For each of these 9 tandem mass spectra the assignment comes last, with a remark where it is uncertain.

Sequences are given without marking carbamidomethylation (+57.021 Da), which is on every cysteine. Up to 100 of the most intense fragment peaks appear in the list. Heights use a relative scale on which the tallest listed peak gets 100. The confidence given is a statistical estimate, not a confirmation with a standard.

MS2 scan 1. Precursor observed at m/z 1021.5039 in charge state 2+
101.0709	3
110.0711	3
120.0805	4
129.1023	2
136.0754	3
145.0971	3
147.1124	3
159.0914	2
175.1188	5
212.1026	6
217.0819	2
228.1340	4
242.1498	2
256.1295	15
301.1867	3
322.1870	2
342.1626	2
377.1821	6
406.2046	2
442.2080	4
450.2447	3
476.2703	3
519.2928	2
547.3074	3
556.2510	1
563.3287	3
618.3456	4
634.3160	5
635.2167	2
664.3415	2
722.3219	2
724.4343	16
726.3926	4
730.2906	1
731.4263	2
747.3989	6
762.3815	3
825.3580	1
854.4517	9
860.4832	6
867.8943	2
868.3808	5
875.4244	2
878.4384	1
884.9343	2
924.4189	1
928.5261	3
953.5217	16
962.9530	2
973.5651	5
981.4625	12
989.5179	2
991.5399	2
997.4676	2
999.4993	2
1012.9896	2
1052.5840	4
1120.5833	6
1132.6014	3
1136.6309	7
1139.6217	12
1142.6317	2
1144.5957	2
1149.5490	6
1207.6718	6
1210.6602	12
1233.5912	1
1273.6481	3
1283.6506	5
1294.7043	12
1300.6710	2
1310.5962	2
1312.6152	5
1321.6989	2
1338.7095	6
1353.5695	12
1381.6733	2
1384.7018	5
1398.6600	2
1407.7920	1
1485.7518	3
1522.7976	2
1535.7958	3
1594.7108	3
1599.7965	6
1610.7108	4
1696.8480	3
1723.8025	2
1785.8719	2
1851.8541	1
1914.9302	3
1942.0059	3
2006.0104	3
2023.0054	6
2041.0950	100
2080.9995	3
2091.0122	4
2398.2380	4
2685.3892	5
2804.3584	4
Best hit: ESESSDLSAYLLLDLGSSR (90%)
Modified residues: none; Bonds covered: 13 of 18; Order not fixed by the main ion series: E1-S2, E3-S5, G16-S18
Assignments: 1294.7043 y12, 1136.6309 y10, 1207.6718 y11, 747.3989 y7, 860.4832 y8, 973.5651 y9, 634.3160 y6, 175.1188 y1, 136.0754 imm(Y), 519.2928 y5, 406.2046 y4, 1012.9896 precursor-NH3++, 1522.7976 y14, 217.0819 b2, 635.2167 b6, 1407.7920 y13, 730.2906 b7-H2O

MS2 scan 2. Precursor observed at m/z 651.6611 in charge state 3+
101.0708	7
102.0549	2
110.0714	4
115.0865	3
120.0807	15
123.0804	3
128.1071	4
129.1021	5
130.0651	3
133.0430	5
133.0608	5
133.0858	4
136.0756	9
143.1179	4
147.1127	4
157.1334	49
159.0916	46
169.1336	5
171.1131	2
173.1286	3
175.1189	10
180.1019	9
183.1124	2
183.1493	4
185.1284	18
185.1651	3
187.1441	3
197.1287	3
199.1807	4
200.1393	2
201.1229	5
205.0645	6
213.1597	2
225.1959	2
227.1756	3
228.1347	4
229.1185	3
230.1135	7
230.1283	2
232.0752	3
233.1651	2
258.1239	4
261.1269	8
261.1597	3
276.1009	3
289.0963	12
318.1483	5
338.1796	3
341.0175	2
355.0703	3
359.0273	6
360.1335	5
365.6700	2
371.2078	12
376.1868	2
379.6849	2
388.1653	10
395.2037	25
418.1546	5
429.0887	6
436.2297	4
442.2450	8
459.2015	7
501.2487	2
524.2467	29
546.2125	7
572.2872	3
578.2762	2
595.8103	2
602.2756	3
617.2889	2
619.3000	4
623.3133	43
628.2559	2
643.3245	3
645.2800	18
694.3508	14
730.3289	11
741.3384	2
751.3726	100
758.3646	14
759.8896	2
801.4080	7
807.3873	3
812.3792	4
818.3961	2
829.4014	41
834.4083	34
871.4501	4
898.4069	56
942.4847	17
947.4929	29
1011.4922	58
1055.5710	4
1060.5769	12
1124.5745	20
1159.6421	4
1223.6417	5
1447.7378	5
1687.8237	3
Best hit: EAIGEPREELVAYSDFK (30%)
Assignments: 1011.4922 b9, 829.4014 y7, 1124.5745 b10, 942.4847 y8, 120.0807 imm(F), 730.3289 y6, 136.0756 imm(Y), 129.1021 y1-H2O, 1223.6417 b11, 147.1127 y1, 812.3792 y7-NH3, 365.6700 y6++, 102.0549 a1

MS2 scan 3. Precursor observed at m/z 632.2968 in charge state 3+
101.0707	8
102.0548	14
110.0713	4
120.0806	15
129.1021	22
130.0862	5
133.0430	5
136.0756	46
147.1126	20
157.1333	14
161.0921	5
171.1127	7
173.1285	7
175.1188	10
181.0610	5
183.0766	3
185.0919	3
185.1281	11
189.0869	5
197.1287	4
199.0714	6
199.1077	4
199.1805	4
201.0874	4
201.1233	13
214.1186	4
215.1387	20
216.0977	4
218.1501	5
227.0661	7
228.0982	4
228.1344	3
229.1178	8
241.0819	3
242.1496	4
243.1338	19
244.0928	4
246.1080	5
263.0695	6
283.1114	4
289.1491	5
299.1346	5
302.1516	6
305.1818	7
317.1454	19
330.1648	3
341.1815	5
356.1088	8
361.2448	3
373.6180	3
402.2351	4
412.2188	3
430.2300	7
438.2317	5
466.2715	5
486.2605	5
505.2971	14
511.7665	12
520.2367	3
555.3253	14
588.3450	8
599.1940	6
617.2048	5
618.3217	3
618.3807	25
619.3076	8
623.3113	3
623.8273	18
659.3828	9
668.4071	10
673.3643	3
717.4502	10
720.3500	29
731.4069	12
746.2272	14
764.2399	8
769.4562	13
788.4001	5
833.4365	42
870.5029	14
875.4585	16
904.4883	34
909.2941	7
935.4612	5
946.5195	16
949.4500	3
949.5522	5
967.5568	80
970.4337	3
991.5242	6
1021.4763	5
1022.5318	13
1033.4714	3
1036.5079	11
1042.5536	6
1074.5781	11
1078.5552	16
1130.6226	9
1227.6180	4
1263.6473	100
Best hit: VNSSNTEGDNCVISISAK (90%)
Modified residues: only the fixed ones; Bonds covered: 8 of 17; Order not fixed by the main ion series: V1-N2, S3-D9, N10-C11, S14-I15
Assignments: 618.3807 y6, 129.1021 y1-H2O, 147.1126 y1, 505.2971 y5, 102.0548 imm(E), 201.1233 y2-NH3, 717.4502 y7, 305.1818 y3, 991.5242 y9, 218.1501 y2, 133.0430 imm(C(cam)), 130.0862 y1-NH3, 214.1186 b2

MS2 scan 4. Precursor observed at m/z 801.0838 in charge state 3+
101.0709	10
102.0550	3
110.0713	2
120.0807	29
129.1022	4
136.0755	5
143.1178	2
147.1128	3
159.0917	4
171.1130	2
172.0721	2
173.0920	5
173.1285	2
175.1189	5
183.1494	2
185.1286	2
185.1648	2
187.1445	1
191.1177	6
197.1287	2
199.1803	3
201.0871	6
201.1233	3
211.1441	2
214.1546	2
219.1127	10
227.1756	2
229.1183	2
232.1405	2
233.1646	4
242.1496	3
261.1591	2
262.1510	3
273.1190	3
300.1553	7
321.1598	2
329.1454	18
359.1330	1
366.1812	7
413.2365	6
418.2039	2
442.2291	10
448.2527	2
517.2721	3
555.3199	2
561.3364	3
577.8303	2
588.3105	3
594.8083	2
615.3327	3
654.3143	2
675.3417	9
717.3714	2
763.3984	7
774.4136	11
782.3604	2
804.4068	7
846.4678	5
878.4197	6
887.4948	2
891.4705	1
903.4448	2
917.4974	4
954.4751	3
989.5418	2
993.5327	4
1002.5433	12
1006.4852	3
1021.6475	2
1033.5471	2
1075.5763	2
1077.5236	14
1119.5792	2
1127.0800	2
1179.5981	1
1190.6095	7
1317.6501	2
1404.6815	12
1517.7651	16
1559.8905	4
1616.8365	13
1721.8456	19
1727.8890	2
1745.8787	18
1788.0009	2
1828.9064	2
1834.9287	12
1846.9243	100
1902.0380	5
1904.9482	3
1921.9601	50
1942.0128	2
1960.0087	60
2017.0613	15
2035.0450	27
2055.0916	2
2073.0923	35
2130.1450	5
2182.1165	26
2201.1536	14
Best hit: AEQLITEVLSEADSGGSGLVNRR (99%)
Modified residues: none; Bonds covered: 12 of 22; Order not fixed by the main ion series: A1-E2, A12-D13, S14-R22
Assignments: 1846.9243 y18, 1960.0087 y19, 2073.0923 y20, 1745.8787 y17, 329.1454 b3, 1517.7651 y15, 2201.1536 y21, 1616.8365 y16, 1002.5433 y10, 1404.6815 y14, 442.2291 b4, 101.0709 imm(Q), 201.0871 b2, 175.1189 y1, 173.0920 a2, 201.1233 int. LS, 242.1496 int. QL, 199.1803 int. LI-CO, 102.0550 imm(E), 1942.0128 y19-H2O, 214.1546 int. QL-CO, 143.1178 int. GL-CO, 1828.9064 y18-H2O, 1317.6501 y13, 594.8083 y12++, 171.1130 int. GL, 229.1183 int. EV, 2055.0916 y20-H2O, 227.1756 int. LI, 173.1285 int. LS-CO

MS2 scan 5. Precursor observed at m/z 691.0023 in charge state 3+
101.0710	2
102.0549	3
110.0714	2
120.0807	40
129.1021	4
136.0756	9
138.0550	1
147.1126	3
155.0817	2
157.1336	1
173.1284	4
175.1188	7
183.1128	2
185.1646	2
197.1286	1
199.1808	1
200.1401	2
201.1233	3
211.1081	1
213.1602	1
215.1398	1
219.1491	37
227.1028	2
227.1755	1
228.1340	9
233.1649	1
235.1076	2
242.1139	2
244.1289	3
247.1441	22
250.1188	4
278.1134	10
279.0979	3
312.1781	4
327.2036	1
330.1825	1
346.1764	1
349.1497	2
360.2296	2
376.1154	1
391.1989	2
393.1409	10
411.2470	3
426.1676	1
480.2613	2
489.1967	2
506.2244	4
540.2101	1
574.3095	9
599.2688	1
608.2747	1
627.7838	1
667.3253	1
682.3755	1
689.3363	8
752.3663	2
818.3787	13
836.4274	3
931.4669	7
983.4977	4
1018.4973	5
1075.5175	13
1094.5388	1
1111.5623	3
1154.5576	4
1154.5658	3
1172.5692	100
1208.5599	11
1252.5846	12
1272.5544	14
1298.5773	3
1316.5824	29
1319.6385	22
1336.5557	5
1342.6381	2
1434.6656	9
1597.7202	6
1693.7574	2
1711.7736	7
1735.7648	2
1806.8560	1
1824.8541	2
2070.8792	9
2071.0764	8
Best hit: FVINYDFPGSLEDYVHR (99%)
Modified residues: none; Bonds covered: 15 of 16; Order not fixed by the main ion series: F1-V2
Assignments: 1172.5692 y10, 120.0807 imm(F), 219.1491 a2, 247.1441 b2, 1319.6385 y11, 1075.5175 y9, 818.3787 y6, 278.1134 int. NY, 393.1409 int. NYD, 136.0756 imm(Y), 228.1340 int. IN, 1434.6656 y12, 574.3095 y4, 689.3363 y5, 175.1188 y1, 931.4669 y7, 1711.7736 y14, 1597.7202 y13, 1018.4973 y8, 312.1781 y2, 250.1188 int. NY-CO, 1154.5576 y10-H2O, 506.2244 int. INYD, 173.1284 int. SL-CO, 411.2470 y3, 279.0979 int. YD, 102.0549 imm(E), 201.1233 int. SL, 1824.8541 y15, 1693.7574 y14-H2O, 110.0714 imm(H), 185.1646 int. VI-CO, 183.1128 int. SL-H2O, 391.1989 int. INY, 155.0817 int. PG, 200.1401 int. IN-CO, 752.3663 b6, 360.2296 b3, 242.1139 int. PGS, 599.2688 int. PGSLED, 1806.8560 y15-H2O, 540.2101 int. NYDF, 213.1602 int. VI, 327.2036 int. VIN, 426.1676 int. YDF

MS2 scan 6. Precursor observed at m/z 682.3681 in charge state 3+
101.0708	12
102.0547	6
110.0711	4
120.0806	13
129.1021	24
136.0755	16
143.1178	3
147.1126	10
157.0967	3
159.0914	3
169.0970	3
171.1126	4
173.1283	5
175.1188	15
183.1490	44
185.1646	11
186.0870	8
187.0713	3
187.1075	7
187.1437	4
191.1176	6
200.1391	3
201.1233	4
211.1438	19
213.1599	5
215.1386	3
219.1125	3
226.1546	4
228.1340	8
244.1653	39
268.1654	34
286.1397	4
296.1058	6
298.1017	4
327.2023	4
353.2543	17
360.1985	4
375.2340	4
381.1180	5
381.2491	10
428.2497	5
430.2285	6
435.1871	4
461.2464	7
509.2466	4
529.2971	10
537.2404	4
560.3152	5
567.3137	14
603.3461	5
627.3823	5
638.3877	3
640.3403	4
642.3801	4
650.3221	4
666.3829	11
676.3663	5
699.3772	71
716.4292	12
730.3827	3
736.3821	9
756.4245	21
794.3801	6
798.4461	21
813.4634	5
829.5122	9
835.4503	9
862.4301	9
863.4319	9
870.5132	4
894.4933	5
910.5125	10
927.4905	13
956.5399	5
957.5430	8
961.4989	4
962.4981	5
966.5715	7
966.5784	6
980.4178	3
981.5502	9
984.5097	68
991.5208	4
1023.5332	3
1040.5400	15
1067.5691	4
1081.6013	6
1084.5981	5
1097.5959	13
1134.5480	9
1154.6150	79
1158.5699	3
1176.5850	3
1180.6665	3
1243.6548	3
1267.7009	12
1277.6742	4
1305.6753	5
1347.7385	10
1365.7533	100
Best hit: LKDYGVEGVQSINLVADPK (90%)
Modified residues: none; Bonds covered: 11 of 18; Order not fixed by the main ion series: L1-V6, E7-G8, A16-D17
Assignments: 244.1653 y2, 129.1021 y1-H2O, 756.4245 y7, 136.0755 imm(Y), 101.0708 imm(Q), 147.1126 y1, 529.2971 y5, 863.4319 b8 M+1, 835.4503 b16-NH3++, 862.4301 b8, 430.2285 y4, 102.0547 imm(E), 956.5399 y9, 676.3663 b6, 1084.5981 y10, 226.1546 y2-H2O, 642.3801 y6, 961.4989 b9, 1067.5691 y10-NH3, 1158.5699 b11-H2O, 1176.5850 b11

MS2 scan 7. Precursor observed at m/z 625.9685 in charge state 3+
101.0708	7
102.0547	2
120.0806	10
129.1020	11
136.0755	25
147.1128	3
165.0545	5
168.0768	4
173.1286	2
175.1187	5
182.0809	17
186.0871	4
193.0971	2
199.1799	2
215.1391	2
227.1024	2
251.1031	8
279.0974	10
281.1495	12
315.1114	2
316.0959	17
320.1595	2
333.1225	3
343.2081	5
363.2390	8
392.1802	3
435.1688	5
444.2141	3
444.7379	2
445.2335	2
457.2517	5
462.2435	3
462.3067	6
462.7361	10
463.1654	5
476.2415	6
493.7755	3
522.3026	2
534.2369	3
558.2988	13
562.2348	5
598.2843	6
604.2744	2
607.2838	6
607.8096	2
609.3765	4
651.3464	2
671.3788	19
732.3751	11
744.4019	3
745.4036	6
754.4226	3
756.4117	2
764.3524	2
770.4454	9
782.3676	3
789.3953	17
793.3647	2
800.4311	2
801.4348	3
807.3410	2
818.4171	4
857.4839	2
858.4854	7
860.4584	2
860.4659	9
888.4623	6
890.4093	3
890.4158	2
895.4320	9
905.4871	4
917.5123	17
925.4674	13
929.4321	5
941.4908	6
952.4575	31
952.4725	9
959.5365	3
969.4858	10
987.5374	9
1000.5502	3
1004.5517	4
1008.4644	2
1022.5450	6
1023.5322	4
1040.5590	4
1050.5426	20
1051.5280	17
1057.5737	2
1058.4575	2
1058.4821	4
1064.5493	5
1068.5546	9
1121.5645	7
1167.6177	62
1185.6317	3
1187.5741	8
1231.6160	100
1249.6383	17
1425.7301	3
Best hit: KNEPEPSFEM[Oxidation]LTNPAR (90%)
Modified residues: oxidation on M10; Bonds covered: 9 of 15; Order not fixed by the main ion series: K1-E5, P6-S7, P14-A15
Assignments: 671.3788 y6, 558.2988 y5, 120.0806 imm(F), 598.2843 b5, 343.2081 y3, 929.4321 b8, 175.1187 y1, 457.2517 y4, 818.4171 y7, 1058.4821 b9, 782.3676 b7, 754.4226 y7-CH4SO, 102.0547 imm(E), 764.3524 b7-H2O

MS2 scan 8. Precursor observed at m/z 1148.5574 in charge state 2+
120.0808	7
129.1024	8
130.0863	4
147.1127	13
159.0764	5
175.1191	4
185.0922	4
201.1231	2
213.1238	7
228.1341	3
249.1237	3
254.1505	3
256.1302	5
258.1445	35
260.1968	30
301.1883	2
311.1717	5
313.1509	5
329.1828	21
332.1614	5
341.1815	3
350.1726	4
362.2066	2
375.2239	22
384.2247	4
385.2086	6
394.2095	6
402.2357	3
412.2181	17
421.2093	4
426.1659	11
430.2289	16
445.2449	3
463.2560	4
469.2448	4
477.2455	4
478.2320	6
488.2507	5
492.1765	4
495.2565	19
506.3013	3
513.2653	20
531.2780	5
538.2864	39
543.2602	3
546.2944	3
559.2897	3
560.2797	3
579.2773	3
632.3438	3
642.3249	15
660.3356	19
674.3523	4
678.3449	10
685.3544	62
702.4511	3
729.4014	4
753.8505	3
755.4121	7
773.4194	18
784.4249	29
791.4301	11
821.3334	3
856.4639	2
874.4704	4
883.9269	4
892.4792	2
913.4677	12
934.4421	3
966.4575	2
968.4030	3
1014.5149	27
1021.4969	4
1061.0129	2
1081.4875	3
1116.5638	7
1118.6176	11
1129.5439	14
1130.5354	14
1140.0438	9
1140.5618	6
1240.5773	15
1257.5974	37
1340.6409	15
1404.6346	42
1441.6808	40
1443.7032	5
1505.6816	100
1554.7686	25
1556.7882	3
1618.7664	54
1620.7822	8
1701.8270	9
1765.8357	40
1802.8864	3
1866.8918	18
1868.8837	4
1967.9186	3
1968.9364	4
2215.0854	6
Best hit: TGVATTFLTM[Oxidation]QDTEVFYDLK (99%)
Modified residues: oxidation on M10; Bonds covered: 18 of 19; Order not fixed by the main ion series: T1-G2
Assignments: 1505.6816 y12, 685.3544 y5, 1618.7664 y13, 1404.6346 y11, 1765.8357 y14, 1441.6808 y12-CH4SO, 538.2864 y4, 1257.5974 y10, 258.1445 b3, 260.1968 y2, 784.4249 y6, 1014.5149 y8, 1554.7686 y13-CH4SO, 375.2239 y3, 329.1828 b4, 513.2653 b6-H2O, 660.3356 b7-H2O, 773.4194 b8-H2O, 1866.8918 y15, 412.2181 b5-H2O, 430.2289 b5, 1340.6409 y11-CH4SO, 1240.5773 y10-NH3, 1129.5439 y9, 147.1127 y1, 913.4677 y7, 426.1659 int. FYD, 791.4301 b8, 678.3449 b7, 1701.8270 y14-CH4SO, 1140.0438 precursor-NH3++, 129.1024 y1-H2O, 120.0808 imm(F), 1116.5638 precursor-CH4SO++, 159.0764 b2, 531.2780 b6, 311.1717 b4-H2O, 332.1614 int. TTF-H2O, 463.2560 int. TTFL, 1968.9364 y16 M+1, 130.0863 y1-NH3, 350.1726 int. TTF, 874.4704 b9-H2O, 421.2093 int. ATTF, 1021.4969 b10-H2O, 492.1765 int. TM[Oxidation]QD, 402.2357 a5, 249.1237 int. TF, 1802.8864 y15-CH4SO, 1967.9186 y16, 228.1341 int. GVA, 892.4792 b9, 1061.0129 y18-NH3++, 301.1883 a4, 362.2066 int. TFL

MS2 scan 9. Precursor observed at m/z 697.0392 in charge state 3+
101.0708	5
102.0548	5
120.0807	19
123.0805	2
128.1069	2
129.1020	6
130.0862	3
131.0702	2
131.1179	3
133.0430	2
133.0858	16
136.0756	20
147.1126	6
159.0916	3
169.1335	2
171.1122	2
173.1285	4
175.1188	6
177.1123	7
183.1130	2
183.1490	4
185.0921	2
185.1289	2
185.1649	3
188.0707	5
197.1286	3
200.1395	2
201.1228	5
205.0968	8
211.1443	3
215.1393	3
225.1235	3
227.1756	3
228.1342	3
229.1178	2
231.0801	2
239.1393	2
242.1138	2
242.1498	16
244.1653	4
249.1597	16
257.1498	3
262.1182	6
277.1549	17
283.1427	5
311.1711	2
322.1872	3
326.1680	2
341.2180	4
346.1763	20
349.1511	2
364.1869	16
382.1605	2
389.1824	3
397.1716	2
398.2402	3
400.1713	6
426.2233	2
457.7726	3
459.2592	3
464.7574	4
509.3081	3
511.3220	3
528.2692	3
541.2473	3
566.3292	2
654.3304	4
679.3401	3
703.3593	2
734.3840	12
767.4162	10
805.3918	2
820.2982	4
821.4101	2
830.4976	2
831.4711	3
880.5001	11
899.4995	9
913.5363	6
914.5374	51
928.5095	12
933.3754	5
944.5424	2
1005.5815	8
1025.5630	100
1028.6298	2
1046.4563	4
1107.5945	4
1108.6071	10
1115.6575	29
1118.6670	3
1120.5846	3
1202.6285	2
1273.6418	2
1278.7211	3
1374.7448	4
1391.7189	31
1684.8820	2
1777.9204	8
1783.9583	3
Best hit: IQVGIFSATM[Oxidation]PPEALEITR (99%)
Modified residues: oxidation on M10; Bonds covered: 8 of 18; Order not fixed by the main ion series: I1-Q2, F6-A8, T9-M10, P12-T18
Assignments: 1025.5630 y9, 120.0807 imm(F), 242.1498 b2, 928.5095 y8, 899.4995 b9-H2O, 175.1188 y1, 102.0548 imm(E), 101.0708 imm(Q), 464.7574 y8++, 341.2180 b3, 1783.9583 y17-CH4SO, 398.2402 b4, 225.1235 b2-NH3, 511.3220 b5, 1684.8820 y16-CH4SO, 1273.6418 y11

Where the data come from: The sample is from Nicotiana benthamiana. Protease used: trypsin. Charge deconvolution was applied to those fragments whose charge was readable.